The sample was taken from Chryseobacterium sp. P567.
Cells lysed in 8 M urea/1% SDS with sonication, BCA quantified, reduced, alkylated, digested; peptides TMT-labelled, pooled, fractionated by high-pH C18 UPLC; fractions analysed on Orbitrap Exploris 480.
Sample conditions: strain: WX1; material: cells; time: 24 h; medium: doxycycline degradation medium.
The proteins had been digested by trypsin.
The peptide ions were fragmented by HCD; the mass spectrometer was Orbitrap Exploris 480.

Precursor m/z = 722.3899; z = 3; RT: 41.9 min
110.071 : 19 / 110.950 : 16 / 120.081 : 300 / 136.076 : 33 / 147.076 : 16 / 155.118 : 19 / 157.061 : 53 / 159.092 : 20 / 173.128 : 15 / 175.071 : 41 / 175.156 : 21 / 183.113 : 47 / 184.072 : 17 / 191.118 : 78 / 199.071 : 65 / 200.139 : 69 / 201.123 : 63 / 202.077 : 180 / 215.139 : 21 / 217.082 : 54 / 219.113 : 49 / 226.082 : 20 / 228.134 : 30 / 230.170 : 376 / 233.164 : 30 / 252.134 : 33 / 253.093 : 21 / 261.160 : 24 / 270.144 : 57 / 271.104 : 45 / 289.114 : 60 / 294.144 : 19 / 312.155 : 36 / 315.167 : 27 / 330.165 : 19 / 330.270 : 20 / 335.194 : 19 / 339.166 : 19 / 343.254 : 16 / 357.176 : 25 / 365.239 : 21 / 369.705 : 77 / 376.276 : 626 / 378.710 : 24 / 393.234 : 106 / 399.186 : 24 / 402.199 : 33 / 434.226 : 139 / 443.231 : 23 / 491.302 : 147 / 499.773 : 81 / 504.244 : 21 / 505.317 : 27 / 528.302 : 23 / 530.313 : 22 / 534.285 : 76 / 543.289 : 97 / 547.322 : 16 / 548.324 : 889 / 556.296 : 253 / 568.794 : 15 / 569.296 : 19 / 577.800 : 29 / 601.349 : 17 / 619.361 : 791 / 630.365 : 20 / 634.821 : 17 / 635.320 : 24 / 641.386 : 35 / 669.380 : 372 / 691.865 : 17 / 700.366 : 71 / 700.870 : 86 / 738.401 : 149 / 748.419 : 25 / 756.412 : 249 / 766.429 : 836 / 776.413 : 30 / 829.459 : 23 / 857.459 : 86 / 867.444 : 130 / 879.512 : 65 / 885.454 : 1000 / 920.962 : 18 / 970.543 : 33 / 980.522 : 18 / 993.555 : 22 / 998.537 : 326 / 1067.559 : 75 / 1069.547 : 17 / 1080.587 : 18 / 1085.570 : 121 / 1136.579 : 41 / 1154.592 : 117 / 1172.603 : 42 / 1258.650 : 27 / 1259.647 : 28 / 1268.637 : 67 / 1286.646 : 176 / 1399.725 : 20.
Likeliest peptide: (+229.16)-YYISELSSNIFAGDK(+229.16) 99%
Elemental formula: C94[13C]8H155N19[15N]2O30; Theoretical neutral mass: 2164.1458 Da; Mass error: +1.0 ppm; Intensity explained: 84%; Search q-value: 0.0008; Source protein: TonB-dependent receptor (EU348_22185, A0A411DTJ3); Position in protein: 812-826; Stretches of unproven order: none
Assignments:
376.276 y(1) +K(+229.16)
491.302 y(2) +D
548.324 y(3) +G
619.361 y(4) +A
766.429 y(5) +F
879.512 y(6) +I
993.555 y(7) +N
1080.587 y(8) +S
393.234 b(1) +(+229.16)-Y
556.296 b(2) +Y
669.380 b(3) +I
756.412 b(4) +S
885.454 b(5) +E
998.537 b(6) +L
1085.570 b(7) +S
1172.603 b(8) +S
1286.646 b(9) +N
1399.725 b(10) +I
530.313 y(3)-18
601.349 y(4)-18
748.419 y(5)-18
738.401 b(4)-18
867.444 b(5)-18
980.522 b(6)-18
1067.559 b(7)-18
1154.592 b(8)-18
1268.637 b(9)-18
365.239 a(1)
528.302 a(2)
641.386 a(3)
857.459 a(5)
970.543 a(6)
1258.650 a(9)
147.076 SS-28 internal
157.061 SS-18 internal
173.128 IS-28 internal
175.071 SS internal
183.113 IS-18 internal
191.118 FA-28 internal
199.071 SE-18 internal
200.139 NI-28 internal
201.123 IS internal
217.082 SE internal
219.113 FA internal
228.134 NI internal
233.164 IF-28 internal
261.160 IF internal
271.104 SSN-18 internal
289.114 SSN internal
312.155 ISE-18 internal
315.167 SNI internal
330.165 ISE internal
402.199 LSSN internal
120.081 immonium F
136.076 immonium Y
230.170 cleaved tag
1259.647 a(9) 13C